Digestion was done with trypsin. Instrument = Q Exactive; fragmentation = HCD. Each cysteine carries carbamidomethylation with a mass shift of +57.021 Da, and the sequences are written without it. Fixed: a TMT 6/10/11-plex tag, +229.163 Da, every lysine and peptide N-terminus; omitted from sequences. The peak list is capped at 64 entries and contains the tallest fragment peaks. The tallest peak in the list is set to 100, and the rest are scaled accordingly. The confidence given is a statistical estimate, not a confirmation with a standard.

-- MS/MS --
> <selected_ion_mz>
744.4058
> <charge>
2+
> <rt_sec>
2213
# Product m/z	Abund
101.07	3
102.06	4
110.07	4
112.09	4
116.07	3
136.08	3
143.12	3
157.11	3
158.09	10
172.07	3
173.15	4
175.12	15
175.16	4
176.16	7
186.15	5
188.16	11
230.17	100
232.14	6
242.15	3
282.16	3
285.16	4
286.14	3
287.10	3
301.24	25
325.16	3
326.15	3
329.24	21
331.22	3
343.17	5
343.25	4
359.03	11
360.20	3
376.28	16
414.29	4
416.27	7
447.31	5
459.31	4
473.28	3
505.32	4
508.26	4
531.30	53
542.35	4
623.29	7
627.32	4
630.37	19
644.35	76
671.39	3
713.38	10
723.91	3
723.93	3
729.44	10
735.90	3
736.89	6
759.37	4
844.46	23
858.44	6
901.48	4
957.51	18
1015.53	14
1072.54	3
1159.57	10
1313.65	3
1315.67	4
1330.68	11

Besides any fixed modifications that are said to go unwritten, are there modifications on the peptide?
No, nothing to report.

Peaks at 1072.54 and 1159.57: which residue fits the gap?
Subtraction gives 87.03, which matches the residue mass of serine (S) (87.03).

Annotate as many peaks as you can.
175.12 (y1 +R) | 232.14 (y2 +G) | 360.20 (y3 +Q) | 473.28 (y4 +I) | 644.35 (y6 +GN) | 759.37 (y7 +D) | 858.44 (y8 +V) | 957.51 (y9 +V) | 1072.54 (y10 +D) | 1159.57 (y11 +S) | 329.24 (b1 +V) | 416.27 (b2 +S) | 531.30 (b3 +D) | 630.37 (b4 +V) | 729.44 (b5 +V) | 844.46 (b6 +D) | 901.48 (b7 +G) | 1015.53 (b8 +N) | 157.11 (y1-H2O) | 158.09 (y1-NH3) | 343.17 (y3-NH3) | 627.32 (y6-NH3) | 301.24 (a1) | 735.90 (prec-NH3++) | 172.07 (internal GN) | 242.15 (internal IQ) | 285.16 (internal GNI) | 287.10 (internal DGN) | 101.07 (Q immonium) | 112.09 (R-NH3 immonium) | 230.17 (intact tag)

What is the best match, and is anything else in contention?
VSDVVDGNIQGR
Assignment confidence: firm

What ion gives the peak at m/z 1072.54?
m/z 1072.54 is y10: the last 10 residues (DVVDGNIQGR), charge 1+.